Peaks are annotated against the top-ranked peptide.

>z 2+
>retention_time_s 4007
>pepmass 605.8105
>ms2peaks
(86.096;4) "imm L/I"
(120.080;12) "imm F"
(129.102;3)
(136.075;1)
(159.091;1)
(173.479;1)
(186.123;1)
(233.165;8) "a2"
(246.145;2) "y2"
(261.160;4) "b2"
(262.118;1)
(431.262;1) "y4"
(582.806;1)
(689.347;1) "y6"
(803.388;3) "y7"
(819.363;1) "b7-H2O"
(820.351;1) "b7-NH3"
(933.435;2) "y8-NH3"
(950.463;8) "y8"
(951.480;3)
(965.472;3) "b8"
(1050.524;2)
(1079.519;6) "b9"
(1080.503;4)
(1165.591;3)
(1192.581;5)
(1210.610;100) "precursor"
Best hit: FLFNEEGKNI (confidence 99%)
Modifications: none | Elemental formula: C56H83N13O17 | Share of listed intensity explained: 86% | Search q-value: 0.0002 | Protein match: E3 ubiquitin-protein ligase UBR4 (UBR4, Q5T4S7) | Position in protein: 2051-2060 | Organism: Homo sapiens | Residues the ladder does not order: F1-L2, G7-K8

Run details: The biological material was derived from Homo sapiens. The sample: run type: fraction series; strain: SK-N-MC expressing HLA-A*02:01; material: cells; health: Ewing sarcoma; treatment: untreated; extract: HLA class I peptides (bb7.2 immunoprecipitation); fraction: 4. The analysis was done without digesting the sample with a protease. Instrument = Orbitrap Fusion.